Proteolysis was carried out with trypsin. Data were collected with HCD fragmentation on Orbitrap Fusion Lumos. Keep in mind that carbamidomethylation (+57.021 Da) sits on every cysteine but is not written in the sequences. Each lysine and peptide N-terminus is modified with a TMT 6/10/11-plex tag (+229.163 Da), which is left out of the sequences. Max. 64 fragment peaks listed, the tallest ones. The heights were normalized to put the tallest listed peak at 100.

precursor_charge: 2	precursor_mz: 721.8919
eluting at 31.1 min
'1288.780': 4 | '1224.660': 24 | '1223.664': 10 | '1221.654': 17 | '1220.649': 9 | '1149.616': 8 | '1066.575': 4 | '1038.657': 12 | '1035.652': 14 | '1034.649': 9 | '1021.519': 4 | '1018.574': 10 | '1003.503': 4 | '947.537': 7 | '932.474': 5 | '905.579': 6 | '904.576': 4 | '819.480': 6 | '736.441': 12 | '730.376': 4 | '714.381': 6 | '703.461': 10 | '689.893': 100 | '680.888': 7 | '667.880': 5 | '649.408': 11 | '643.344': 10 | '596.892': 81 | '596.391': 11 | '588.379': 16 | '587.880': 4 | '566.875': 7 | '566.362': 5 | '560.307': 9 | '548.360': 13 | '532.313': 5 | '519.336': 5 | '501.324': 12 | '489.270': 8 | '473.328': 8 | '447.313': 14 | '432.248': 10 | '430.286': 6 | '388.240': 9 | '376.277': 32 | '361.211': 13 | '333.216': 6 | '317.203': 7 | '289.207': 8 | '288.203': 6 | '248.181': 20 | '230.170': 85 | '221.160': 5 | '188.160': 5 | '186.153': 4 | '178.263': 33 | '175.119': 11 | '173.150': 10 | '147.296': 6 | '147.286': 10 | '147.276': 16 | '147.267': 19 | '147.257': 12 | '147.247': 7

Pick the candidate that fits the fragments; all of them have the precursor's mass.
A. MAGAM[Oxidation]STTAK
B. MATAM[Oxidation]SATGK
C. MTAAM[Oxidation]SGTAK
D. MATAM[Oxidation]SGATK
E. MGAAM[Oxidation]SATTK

Choice A, MAGAM[Oxidation]STTAK. Series b and y, matched ions: 9 for A, 3 for B, 4 for C, 4 for D and 6 for E.

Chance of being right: 99%
Fragment matches: tag ion (230.170), a1 (333.216), b1 (361.211), y1 (376.277), y2-NH3 (430.286), b2 (432.248), y2 (447.313), b3 (489.270), a4 (532.313), y3 (548.360), b4 (560.307), b5-CH4SO (643.344), y4 (649.408), p-CH4SO²⁺ (689.893), b6-CH4SO (730.376), y5 (736.441), y6-CH4SO (819.480), b8-CH4SO (932.474), y8-CH4SO (947.537), b9-CH4SO (1003.503), y9-CH4SO (1018.574)